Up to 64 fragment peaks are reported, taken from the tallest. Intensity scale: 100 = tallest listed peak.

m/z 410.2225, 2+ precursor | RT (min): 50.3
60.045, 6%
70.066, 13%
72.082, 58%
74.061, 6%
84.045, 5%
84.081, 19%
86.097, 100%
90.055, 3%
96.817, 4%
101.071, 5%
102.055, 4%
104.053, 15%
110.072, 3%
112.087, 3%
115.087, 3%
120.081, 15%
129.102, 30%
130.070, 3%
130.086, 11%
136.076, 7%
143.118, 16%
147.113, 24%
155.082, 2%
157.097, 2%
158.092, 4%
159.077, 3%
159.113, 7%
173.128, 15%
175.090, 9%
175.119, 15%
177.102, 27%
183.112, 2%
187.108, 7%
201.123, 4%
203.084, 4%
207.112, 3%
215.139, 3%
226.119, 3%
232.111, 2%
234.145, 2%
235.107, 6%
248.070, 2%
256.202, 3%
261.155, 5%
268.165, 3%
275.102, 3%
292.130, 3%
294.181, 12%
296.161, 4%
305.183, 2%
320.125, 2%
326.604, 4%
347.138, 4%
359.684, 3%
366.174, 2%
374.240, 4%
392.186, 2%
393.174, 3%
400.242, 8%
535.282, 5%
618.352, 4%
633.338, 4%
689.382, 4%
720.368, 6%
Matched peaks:
147.113,y1 +K
261.155,y2 +N
374.240,y3 +L
633.338,y5 +C(cam)V
720.368,y6 +S
187.108,b2 +VS
347.138,b3 +C(cam)
129.102,y1-H2O
130.086,y1-NH3
159.113,a2
248.070,internal SC(cam)
60.045,imm. S
72.082,imm. V
84.081,imm. K-NH3
86.097,imm. L/I
Peptide: VSC(cam)VLNK
How sure: 0.99
Modified residues: carbamidomethylation on C3
Chemical formula: C34H62N10O11S
Theoretical neutral mass: 818.4320 Da
Error: -1.9 ppm
Share of listed intensity explained: 51%
Backbone bonds with an ion: 6 of 6
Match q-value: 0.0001
Observed mass: 818.430 Da

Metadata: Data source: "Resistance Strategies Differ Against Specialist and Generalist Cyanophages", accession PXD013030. Experimental condition: organism: Synechococcus; treatment: uninfected. The peptides come from proteins digested with trypsin. Spectra from Q Exactive, fragmentation method HCD.